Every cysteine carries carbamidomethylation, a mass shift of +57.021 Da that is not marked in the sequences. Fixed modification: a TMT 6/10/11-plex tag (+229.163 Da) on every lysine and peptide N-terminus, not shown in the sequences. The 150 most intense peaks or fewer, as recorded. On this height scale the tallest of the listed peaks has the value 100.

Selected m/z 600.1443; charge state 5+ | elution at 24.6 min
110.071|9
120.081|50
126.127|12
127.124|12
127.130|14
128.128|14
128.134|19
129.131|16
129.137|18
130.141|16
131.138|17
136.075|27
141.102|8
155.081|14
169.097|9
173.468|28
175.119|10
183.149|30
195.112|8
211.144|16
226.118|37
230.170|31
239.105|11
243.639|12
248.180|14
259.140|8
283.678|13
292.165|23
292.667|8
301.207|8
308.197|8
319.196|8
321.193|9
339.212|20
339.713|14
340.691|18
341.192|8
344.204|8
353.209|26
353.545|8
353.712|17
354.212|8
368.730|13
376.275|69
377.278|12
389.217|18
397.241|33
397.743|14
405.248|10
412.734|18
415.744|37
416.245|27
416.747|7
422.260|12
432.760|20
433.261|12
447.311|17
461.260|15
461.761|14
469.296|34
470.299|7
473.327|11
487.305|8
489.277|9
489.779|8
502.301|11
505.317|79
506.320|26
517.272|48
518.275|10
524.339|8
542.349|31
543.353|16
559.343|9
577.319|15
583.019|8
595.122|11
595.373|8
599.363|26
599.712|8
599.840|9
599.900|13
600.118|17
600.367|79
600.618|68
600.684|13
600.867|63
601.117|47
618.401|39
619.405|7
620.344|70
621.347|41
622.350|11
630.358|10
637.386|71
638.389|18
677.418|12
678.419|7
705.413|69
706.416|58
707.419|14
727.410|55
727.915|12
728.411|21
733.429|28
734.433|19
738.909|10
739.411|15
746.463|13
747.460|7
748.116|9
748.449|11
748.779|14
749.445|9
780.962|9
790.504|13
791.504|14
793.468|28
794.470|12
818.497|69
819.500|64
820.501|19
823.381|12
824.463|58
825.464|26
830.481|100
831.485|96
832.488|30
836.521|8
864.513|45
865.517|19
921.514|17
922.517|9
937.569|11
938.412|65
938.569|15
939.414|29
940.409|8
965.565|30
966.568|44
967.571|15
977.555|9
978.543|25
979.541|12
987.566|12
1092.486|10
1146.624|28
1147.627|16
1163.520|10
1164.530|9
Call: APAPAVGAPPPPPPPPPIPAGPPPIPSSAR (prob. 99%)
Elemental formula: C139[13C]4H223N34[15N]O35 | Error: +0.0 ppm | Intensity explained: 26% | Bond coverage: 12 of 29 | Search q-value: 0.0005 | Source protein: Putative myosin I binding protein (CTHT_0037770, G0S869) | Location: 653-682 | Taxon: Chaetomium thermophilum | Measured neutral mass: 2995.685 Da | Order not shown by the fragments: P2-A3, P4-A5, V6-A8, P9-I18, P19-A20, P26-A29
Assignments: 175.119 y1; 517.272 y5; 259.140 y5^2; 630.358 y6; 727.410 y7; 824.463 y8; 412.734 y8^2; 921.514 y9; 461.260 y9^2; 978.543 y10; 1146.624 y12; 301.207 b1; 469.296 b3; 637.386 b5; 864.513 b8; 836.521 a8; 226.118 internal-GAP; 292.165 internal-PPP; 308.197 internal-PPI; 389.217 internal-PPPP; 405.248 internal-PPPI; 502.301 internal-PPPPI; 230.170 tag ion; 126.127 tag reporter; 127.124 tag reporter; 127.130 tag reporter; 128.128 tag reporter; 128.134 tag reporter; 129.131 tag reporter; 129.137 tag reporter; 130.141 tag reporter; 131.138 tag reporter; 461.761 y9^2 isotope; 470.299 b3 isotope; 518.275 y5 isotope; 638.389 b5 isotope; 728.411 y7 isotope; 825.464 y8 isotope; 865.517 b8 isotope; 922.517 y9 isotope; 979.541 y10 isotope; 1147.627 y12 isotope

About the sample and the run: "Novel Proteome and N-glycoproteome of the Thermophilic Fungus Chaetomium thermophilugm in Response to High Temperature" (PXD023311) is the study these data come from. Source species: Thermochaetoides thermophila. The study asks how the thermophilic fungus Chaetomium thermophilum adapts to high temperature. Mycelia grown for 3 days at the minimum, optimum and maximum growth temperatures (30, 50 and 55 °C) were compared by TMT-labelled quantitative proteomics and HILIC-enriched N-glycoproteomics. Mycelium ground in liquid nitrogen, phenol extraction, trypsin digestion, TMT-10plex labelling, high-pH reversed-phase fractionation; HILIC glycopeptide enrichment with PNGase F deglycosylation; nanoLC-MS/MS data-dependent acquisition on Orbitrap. Experimental condition: strain: CGMCC 3.17990; material: mycelium; medium: CCM medium; time: 3 days growth; temperature: 30, 50 and 55 °C mixed in one TMT set; fraction: 5. Proteins were cut into peptides with trypsin. MS instrument: Q Exactive Plus | fragmentation: HCD.